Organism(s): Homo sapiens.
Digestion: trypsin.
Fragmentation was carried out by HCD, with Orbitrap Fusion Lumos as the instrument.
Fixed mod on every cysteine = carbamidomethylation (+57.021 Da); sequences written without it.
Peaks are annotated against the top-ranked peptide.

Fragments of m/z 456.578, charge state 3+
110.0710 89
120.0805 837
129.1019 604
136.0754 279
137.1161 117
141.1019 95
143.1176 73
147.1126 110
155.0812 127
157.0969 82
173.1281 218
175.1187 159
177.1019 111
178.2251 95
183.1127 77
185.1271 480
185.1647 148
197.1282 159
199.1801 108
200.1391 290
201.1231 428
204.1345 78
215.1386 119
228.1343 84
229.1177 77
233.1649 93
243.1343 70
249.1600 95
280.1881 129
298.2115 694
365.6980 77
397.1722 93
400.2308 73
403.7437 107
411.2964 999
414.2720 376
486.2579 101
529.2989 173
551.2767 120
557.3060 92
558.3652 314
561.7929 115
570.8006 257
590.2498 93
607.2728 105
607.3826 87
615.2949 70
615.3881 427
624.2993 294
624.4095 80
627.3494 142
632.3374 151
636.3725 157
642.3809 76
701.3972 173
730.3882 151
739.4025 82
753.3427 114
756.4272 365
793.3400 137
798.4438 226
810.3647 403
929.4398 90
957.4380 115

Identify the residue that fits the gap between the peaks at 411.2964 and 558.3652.
The spacing of 147.0688 matches phenylalanine (F), whose residue mass is 147.0684.

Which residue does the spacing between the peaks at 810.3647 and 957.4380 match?
Observed difference: 147.0733. Matching residue: phenylalanine (F). Residue mass: 147.0684.

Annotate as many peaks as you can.
185.1271 = y1, 298.2115 = y2, 411.2964 = y3, 558.3652 = y4, 615.3881 = y5, 570.8006 = y9++, 627.3494 = y10++, 228.1343 = b2, 624.2993 = b5, 753.3427 = b6, 810.3647 = b7, 957.4380 = b8, 561.7929 = y9-H2O++, 607.2728 = b5-NH3, 793.3400 = b7-NH3, 397.1722 = b7-NH3++, 200.1391 = a2, 929.4398 = a8, 120.0805 = Imm-F

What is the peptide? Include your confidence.
NIR(+10.01)DDEGFIIR(+10.01)
ID confidence: very high, 99%

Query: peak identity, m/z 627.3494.
The peak at m/z 627.3494 is assigned to y10++, which represents the last 10 residues (IRDDEGFIIR), charge 2+.